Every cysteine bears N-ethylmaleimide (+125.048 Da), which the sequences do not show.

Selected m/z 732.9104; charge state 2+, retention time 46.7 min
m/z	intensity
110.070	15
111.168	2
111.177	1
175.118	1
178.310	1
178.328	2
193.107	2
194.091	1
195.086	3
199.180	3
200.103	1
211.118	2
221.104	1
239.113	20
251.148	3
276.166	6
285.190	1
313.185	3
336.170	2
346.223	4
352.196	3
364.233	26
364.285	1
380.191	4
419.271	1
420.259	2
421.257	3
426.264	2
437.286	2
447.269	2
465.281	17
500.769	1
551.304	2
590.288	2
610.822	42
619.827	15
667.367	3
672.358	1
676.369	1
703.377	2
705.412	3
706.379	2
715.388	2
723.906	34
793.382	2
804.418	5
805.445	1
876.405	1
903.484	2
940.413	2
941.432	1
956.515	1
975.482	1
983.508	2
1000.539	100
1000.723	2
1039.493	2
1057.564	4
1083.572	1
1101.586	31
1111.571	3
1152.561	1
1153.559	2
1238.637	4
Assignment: LLHTPVTLANETR 99%
Modified residues: none
Monoisotopic mass: 1463.8096 Da
Mass error: -2.3 ppm
Intensity explained: 84%
Bond coverage: 10 of 12
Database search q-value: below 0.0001
Marked peaks:
175.118  y1
276.166  y2
590.288  y5
703.377  y6
804.418  y7
903.484  y8
1000.539  y9
500.769  y9^2+
1101.586  y10
1238.637  y11
619.827  y11^2+
676.369  y12^2+
364.233  b3
465.281  b4
983.508  y9-NH3
1083.572  y10-H2O
610.822  y11-H2O^2+
667.367  y12-H2O^2+
346.223  b3-H2O
447.269  b4-H2O
199.180  a2
437.286  a4
723.906  prec-H2O^2+
211.118  int HT-CO
221.104  int HT-H2O
239.113  int HT
251.148  int LH
352.196  int LHT
110.070  immonium H

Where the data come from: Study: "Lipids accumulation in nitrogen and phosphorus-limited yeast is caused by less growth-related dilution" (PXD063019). The study's record names Yarrowia lipolytica and Rhodotorula toruloides. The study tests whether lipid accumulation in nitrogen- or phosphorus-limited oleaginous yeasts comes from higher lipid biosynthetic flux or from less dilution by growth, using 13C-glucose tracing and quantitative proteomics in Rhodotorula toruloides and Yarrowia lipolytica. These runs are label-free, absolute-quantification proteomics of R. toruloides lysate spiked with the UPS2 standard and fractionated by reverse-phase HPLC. Cleaved with trypsin. The technique used to fragment the peptides was HCD.